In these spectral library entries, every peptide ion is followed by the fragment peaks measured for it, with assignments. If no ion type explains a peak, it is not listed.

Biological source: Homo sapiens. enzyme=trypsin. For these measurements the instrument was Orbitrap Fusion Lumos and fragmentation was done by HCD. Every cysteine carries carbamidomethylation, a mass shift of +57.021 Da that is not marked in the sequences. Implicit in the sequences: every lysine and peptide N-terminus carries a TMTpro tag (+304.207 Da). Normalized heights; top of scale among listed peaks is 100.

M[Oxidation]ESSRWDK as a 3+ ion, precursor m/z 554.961
305.214 16 intact tag
451.319 100 y1
452.249 31 b1
517.294 13 b2-CH4SO
533.626 11 precursor-CH4SO^3
548.335 10 y2-H2O
549.265 13 b6^2
581.292 37 b2
604.324 20 b3-CH4SO
668.323 20 b3
691.356 53 b4-CH4SO
727.359 15 a4
737.344 30 b4-H2O
755.355 74 b4
ID confidence: strong, 90%